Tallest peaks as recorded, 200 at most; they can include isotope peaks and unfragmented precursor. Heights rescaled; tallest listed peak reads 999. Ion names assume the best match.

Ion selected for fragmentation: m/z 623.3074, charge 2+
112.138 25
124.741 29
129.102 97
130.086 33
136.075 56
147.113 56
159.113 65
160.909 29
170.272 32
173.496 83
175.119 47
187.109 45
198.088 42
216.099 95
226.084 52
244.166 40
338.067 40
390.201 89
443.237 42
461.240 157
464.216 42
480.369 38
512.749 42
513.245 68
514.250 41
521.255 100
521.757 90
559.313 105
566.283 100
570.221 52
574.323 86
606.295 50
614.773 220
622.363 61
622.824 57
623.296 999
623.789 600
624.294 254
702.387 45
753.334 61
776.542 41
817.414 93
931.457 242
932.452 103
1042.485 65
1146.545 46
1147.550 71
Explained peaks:
129.102 y1-H2O
130.086 y1-NH3
147.113 y1
159.113 a2
187.109 b2
198.088 internal-SQ-H2O
216.099 internal-SQ
390.201 y3
461.240 y4
521.255 y9-H2O²⁺
521.757 y9-H2O²⁺+i
574.323 y5
702.387 y6
817.414 y7
931.457 y8
1042.485 y9-NH3
1146.545 y10
Peptide: VSQNS[+27.9949]QLANEK, probable, 90%
Modifications: formylation on S5 | Calculated mass: 1244.5997 Da | Precursor mass error: +0.4 ppm | Cleavages seen: 9 of 10 | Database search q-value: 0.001 | Taxon: Homo sapiens | Order taken from the database: N9-E10

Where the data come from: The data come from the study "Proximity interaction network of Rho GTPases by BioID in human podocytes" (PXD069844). Biological source: Homo sapiens. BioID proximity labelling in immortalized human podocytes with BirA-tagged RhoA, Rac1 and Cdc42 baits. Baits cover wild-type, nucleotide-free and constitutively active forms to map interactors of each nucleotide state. Sample conditions: material: immortalized podocytes, streptavidin pulldown; treatment: BioID bait Rac1; genotype: nucleotide-free mutant. Proteins were proteolysed with trypsin. Spectrometer: Orbitrap Fusion.